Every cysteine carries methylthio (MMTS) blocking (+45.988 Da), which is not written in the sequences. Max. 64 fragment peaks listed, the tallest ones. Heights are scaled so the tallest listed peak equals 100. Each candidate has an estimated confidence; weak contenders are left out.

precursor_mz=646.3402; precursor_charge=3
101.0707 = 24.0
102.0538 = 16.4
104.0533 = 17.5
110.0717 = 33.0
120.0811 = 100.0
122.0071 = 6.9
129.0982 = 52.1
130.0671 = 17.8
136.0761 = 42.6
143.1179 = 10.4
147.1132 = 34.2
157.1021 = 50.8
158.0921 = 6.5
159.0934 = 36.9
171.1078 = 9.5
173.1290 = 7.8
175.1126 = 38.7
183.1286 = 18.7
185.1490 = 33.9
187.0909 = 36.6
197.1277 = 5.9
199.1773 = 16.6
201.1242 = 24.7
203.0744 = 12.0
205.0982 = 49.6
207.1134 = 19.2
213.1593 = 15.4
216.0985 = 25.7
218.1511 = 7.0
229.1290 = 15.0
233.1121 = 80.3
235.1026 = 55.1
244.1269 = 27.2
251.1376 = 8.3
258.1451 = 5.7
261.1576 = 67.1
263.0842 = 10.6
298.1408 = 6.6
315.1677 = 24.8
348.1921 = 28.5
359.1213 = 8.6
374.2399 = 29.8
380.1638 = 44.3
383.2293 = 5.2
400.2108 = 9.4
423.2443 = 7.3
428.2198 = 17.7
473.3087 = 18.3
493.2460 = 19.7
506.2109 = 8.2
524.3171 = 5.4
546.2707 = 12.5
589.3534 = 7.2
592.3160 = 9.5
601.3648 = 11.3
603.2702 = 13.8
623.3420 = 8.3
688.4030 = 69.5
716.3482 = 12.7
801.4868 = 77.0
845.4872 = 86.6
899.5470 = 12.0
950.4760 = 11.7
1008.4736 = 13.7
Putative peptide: TMFLVGEGDSVLSQVLNK
Confidence: very high
Modified residues: none
Elemental formula: C85H141N21O28S
Mass error: +0.6 ppm
Intensity explained: 40%
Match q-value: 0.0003
Organism: Gallus gallus
Neutral mass: 1935.999 Da
Interpreted peaks: 101.0707 immonium Q, 102.0538 immonium E, 104.0533 immonium M, 120.0811 immonium F, 147.1132 y1, 205.0982 a2, 244.1269 y2-NH3, 261.1576 y2, 315.1677 int(SQV), 359.1213 int(GEGD), 374.2399 y3, 380.1638 b3, 473.3087 y4, 493.2460 b4, 592.3160 b5, 601.3648 y5, 688.4030 y6, 801.4868 y7

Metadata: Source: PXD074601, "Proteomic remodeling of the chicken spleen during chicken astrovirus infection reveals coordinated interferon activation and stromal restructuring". The sample material stems from Gallus gallus. The sample: strain: specific-pathogen-free White Leghorn; material: spleen; time: 4 days post-infection. Proteolysis was carried out with trypsin. Acquired on Q Exactive.